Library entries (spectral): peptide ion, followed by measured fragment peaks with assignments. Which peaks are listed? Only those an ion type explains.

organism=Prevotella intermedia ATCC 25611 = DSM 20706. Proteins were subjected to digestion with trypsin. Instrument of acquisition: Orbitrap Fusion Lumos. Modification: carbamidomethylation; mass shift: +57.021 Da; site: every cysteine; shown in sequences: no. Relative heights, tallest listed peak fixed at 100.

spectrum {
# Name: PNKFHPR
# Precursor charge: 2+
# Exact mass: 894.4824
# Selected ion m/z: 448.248
       MZ        RA assignment
=============================
  212.103        71        b2
  272.171        72        y2
  391.207        47  y6-NH3²⁺
  409.230        59        y3
  556.297       100        y4
  684.395        71        y5
  798.435        70        y6
}
Conf.: firm, 99%

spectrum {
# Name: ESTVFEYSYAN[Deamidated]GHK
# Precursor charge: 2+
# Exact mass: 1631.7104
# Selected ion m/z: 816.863
       MZ        RA assignment
=============================
  277.119        26 FE internal
  300.120        99    b3-H2O
  318.130        31        b3
  341.194        41        y3
  399.188        35    b4-H2O
  456.220        57        y4
  690.319        27        y6
  940.418        62        y8
 1051.452        30    y9-H2O
 1069.462        51        y9
 1216.527       100       y10
}
Conf.: good, 95%

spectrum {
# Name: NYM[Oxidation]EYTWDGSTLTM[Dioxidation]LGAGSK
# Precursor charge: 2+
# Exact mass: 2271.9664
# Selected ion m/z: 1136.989
       MZ        RA assignment
=============================
  129.102        22    y1-H2O
  136.076        46 Y immonium
  147.113        28        y1
  277.086        58 M[Oxidation]E internal
  278.114        54        b2
  291.166        22        y3
  311.106        53 YM[Oxidation] internal
  362.204        28        y4
  419.226        74        y5
  425.149        76        b3
  440.151        34 YM[Oxidation]E internal
  532.310        26        y6
  554.192        47        b4
  695.336        30        y7
  796.391        67        y8
  818.305        27        b6
 1010.513        32       y10
 1154.572        92       y12
 1269.596       100       y13
 1455.681        58       y14
 1556.709        39       y15
}
Conf.: good, 90%